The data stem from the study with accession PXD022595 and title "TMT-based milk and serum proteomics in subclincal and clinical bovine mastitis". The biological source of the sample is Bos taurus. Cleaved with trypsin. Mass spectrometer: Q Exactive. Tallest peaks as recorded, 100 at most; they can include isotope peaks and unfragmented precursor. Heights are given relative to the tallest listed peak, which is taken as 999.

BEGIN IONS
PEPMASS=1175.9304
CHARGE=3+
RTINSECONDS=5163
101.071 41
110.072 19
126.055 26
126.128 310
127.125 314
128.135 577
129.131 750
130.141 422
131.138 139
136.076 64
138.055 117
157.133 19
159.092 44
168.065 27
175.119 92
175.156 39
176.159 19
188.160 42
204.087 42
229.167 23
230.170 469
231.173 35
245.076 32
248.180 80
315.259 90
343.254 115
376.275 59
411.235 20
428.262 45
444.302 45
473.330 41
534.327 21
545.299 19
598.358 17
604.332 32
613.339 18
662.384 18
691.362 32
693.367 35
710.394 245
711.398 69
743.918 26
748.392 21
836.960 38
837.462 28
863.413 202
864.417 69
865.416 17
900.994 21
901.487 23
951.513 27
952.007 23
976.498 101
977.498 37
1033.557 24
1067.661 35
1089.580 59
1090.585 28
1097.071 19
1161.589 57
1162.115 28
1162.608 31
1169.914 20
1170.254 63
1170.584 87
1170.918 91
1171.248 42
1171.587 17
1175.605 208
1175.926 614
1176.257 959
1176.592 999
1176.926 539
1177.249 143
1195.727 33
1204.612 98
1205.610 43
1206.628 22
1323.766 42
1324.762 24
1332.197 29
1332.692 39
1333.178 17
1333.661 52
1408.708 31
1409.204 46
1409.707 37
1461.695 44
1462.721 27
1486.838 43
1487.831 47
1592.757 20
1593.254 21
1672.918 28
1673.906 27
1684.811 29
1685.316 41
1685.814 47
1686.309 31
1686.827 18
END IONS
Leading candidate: [TMT6plex]-ITC[Carbamidomethyl]SGDLLDEQYTQWYQQK[TMT6plex]PGQGPVR
Match confidence: 99%
Next best: -
Elemental formula: C150[13C]8H243N39[15N]2O48S
Bond coverage: 22 of 25
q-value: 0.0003
Protein: Ig-like domain-containing protein (A0AAA9SGJ8)
Protein positions: 20-45
Protein's organism: Bos taurus
Observed mass: 3524.769 Da
Fragment ions:
mz,ion
101.071,immonium Q
126.128,reporter ion
127.125,reporter ion
128.135,reporter ion
129.131,reporter ion
130.141,reporter ion
131.138,reporter ion
136.076,immonium Y
159.092,immonium W
175.119,y1
230.170,cleaved tag
231.173,cleaved tag iso1
245.076,internal DE
315.259,a1
343.254,b1
411.235,y4-NH3
428.262,y4
444.302,b2
534.327,y8(2+)
598.358,y9(2+)
604.332,b3
613.339,y6
662.384,y10(2+)
691.362,b4
693.367,y7-NH3
710.394,y7
711.398,y7 iso1
743.918,y11(2+)
748.392,b5
836.960,y12(2+)
837.462,y12(2+) iso1
863.413,b6
864.417,b6 iso1
865.416,b6 iso2
900.994,y13(2+)
951.513,y14(2+)
952.007,y14(2+) iso1
976.498,b7
977.498,b7 iso1
1067.661,y8
1089.580,b8
1090.585,b8 iso1
1097.071,y16(2+)
1161.589,y17(2+)
1169.914,parent-H2O(3+)
1170.254,parent-NH3(3+)
1170.584,parent-NH3(3+) iso1
1170.918,parent-NH3(3+) iso2
1171.248,parent-NH3(3+) iso3
1175.926,parent(3+)
1176.257,parent(3+) iso1
1176.592,parent(3+) iso2
1176.926,parent(3+) iso3
1195.727,y9
1204.612,b9
1205.610,b9 iso1
1323.766,y10
1324.762,y10 iso1
1332.197,y20(2+)
1332.692,y20(2+) iso1
1333.661,b10
1408.708,b19(2+)
1409.204,b19(2+) iso1
1409.707,b19(2+) iso2
1461.695,b11
1486.838,y11
1487.831,y11 iso1
1672.918,y12